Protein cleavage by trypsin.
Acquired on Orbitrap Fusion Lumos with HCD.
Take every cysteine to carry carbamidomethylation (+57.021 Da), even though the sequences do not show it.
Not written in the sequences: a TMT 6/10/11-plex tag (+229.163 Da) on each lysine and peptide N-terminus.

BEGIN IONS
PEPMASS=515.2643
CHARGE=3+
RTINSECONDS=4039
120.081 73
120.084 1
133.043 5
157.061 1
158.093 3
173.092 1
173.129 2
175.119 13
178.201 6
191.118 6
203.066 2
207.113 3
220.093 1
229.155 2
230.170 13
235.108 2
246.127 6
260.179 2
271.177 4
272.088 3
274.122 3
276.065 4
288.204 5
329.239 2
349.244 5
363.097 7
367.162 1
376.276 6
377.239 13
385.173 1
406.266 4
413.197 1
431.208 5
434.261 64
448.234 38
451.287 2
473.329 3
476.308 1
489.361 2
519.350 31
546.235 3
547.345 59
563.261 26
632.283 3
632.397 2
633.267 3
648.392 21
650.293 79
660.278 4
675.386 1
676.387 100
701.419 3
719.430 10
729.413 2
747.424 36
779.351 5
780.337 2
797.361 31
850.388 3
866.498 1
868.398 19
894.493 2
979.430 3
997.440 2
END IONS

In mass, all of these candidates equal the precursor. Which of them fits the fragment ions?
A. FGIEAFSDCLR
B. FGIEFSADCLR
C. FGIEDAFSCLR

It is A, FGIEAFSDCLR. Ion types: b and y; matched: 14 for A, 10 for B and 9 for C.

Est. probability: 99%
Assignments:
| m/z | ion |
|---|---|
| 175.119 | y1 |
| 288.204 | y2 |
| 448.234 | y3 |
| 563.261 | y4 |
| 650.293 | y5 |
| 797.361 | y6 |
| 868.398 | y7 |
| 997.440 | y8 |
| 377.239 | b1 |
| 434.261 | b2 |
| 547.345 | b3 |
| 676.387 | b4 |
| 747.424 | b5 |
| 894.493 | b6 |
| 158.093 | y1-NH3 |
| 271.177 | y2-NH3 |
| 431.208 | y3-NH3 |
| 546.235 | y4-NH3 |
| 632.283 | y5-H2O |
| 633.267 | y5-NH3 |
| 779.351 | y6-H2O |
| 780.337 | y6-NH3 |
| 850.388 | y7-H2O |
| 979.430 | y8-H2O |
| 729.413 | b5-H2O |
| 349.244 | a1 |
| 406.266 | a2 |
| 519.350 | a3 |
| 648.392 | a4 |
| 719.430 | a5 |
| 866.498 | a6 |
| 203.066 | int. SD |
| 207.113 | int. FS-CO |
| 235.108 | int. FS |
| 246.127 | int. CL-CO |
| 274.122 | int. CL |
| 276.065 | int. DC |
| 363.097 | int. SDC |
| 120.081 | F immonium |
| 133.043 | C(cam) immonium |
| 230.170 | intact tag |